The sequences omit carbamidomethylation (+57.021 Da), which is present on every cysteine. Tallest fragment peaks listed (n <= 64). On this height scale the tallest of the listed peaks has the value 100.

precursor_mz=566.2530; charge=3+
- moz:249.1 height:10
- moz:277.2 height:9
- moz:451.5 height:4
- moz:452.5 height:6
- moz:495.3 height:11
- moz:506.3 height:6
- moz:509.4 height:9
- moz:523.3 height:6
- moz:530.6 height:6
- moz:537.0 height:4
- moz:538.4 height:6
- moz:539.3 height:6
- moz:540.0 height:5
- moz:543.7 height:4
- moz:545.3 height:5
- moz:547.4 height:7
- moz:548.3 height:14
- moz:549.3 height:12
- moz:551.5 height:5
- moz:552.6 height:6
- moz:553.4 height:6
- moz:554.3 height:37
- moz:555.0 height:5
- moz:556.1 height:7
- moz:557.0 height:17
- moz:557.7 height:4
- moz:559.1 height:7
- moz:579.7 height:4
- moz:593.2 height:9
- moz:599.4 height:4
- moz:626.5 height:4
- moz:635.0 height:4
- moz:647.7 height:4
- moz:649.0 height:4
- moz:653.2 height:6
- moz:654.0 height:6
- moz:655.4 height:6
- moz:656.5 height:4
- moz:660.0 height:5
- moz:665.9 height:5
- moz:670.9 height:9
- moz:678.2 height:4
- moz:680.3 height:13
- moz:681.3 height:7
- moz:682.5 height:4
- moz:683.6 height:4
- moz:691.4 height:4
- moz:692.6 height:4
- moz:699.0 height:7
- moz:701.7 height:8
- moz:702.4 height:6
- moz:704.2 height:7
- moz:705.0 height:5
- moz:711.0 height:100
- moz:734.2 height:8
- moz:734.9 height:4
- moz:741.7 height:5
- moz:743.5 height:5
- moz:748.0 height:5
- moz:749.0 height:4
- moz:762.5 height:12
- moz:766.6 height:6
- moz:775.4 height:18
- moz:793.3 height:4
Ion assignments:
a2 249.1
b2 277.2
y4 506.3
b8²⁺ 509.4
y5 593.2
y6 680.3
y6 isotope 681.3
y12²⁺ 711.0
y13²⁺ 775.4
Peptide call: FEDFLHDLSSSEDR
Match probability: 99%
Modifications: none
Calculated mass: 1695.7376 Da
Error: -0.3 ppm
Intensity explained: 34%
Bonds covered: 5 of 13
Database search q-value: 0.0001
Precursor neutral mass: 1695.737 Da

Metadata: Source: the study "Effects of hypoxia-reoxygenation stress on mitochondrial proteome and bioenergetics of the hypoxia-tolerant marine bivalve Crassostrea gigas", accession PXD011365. Sample organism: Magallana gigas. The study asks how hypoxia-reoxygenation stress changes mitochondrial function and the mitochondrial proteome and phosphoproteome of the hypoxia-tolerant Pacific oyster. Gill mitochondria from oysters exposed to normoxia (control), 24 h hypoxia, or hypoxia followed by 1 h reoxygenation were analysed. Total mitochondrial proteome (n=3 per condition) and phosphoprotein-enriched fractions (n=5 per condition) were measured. The sample: material: gill mitochondria; extract: phosphoprotein-enriched mitochondrial proteins. Protein cleavage by trypsin. MS2 resolution: low (0.5 m/z tolerance).